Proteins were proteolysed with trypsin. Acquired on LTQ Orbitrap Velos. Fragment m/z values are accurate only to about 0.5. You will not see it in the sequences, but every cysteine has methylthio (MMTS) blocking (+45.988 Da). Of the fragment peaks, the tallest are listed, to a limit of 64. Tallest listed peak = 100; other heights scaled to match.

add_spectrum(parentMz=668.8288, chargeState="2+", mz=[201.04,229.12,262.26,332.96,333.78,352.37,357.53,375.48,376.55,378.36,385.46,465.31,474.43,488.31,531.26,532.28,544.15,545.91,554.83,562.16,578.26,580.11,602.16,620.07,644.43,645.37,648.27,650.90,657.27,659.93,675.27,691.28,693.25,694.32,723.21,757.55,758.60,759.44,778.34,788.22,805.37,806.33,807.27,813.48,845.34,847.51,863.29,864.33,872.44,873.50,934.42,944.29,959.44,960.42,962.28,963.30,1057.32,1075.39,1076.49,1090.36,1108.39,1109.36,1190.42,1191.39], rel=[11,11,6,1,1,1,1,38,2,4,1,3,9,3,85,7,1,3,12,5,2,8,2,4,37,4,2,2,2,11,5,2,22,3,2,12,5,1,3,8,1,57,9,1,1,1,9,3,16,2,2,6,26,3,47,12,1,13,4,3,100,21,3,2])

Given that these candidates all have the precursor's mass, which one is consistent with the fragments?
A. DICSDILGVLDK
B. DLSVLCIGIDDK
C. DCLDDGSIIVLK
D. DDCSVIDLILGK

Option A: DICSDILGVLDK. How many b and y ions does each candidate match? 20 for A, 9 for B, 3 for C and 1 for D.

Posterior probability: 99%
Fragment annotation: {"y2": 262.26, "y3": 375.48, "y4": 474.43, "y5": 531.26, "y6": 644.43, "y7": 757.55, "y8": 872.44, "y9": 959.44, "y10": 1108.39, "y10^2": 554.83, "b2": 229.12, "b4": 465.31, "b5": 580.11, "b6": 693.25, "b7": 806.33, "b8": 863.29, "b9": 962.28, "b10": 1075.39, "b11": 1190.42, "y10-18": 1090.36, "b5-18": 562.16, "b6-18": 675.27, "b7-18": 788.22, "b9-18": 944.29, "a2": 201.04, "a7": 778.34, "prec-18^2": 659.93, "y3 13C": 376.55, "y5 13C": 532.28, "y6 13C": 645.37, "b6 13C": 694.32, "y7 13C": 758.60, "b7 13C": 807.27, "b8 13C": 864.33, "y8 13C": 873.50, "y9 13C": 960.42, "b9 13C": 963.30, "b10 13C": 1076.49, "y10 13C": 1109.36, "b11 13C": 1191.39}